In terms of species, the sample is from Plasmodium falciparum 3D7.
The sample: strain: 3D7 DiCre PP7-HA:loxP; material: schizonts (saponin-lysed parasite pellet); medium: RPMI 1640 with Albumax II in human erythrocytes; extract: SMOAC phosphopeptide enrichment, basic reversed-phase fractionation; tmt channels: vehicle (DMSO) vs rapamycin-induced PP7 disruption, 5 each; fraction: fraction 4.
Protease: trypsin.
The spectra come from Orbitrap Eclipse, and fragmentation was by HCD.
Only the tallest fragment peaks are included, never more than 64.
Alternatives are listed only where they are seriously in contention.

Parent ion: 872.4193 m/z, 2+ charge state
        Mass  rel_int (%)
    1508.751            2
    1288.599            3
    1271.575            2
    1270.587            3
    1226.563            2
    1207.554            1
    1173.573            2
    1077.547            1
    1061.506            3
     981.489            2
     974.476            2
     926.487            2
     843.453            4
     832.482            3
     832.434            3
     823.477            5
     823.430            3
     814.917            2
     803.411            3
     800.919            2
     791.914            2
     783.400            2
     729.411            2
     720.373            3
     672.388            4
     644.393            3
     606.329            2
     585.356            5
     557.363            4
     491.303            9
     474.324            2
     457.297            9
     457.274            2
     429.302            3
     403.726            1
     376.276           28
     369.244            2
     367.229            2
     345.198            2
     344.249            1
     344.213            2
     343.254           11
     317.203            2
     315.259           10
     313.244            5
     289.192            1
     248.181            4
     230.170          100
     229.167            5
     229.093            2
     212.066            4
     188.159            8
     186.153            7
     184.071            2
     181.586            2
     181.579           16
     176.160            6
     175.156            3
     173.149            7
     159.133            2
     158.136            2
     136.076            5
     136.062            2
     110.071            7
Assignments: y1 +K[+229.1629] at 376.276; y2 +D at 491.303; y3 +D at 606.329; y4 +N at 720.373; b1 +[+229.1629]-I at 343.254; b2 +N at 457.297; b3 +Q at 585.356; b4 +S at 672.388; b5 +G at 729.411; b6 +N at 843.453; y5-H3PO4 at 803.411; y7-H3PO4 at 974.476; y8-H3PO4 at 1061.506; b7-H3PO4 at 926.487; b10-H3PO4 at 1270.587; a1 at 315.259; a2 at 429.302; a3 at 557.363; a4 at 644.393; precursor-H3PO4++ at 823.430; intact tag at 230.170
Best hit: [+229.1629]-INQSGNT[+79.9663]NDDK[+229.1629]
Estimated confidence: secure
Other candidates: none close
Precursor mass error: -0.1 ppm
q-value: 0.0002
Species: Plasmodium falciparum
Observed mass: 1742.824 Da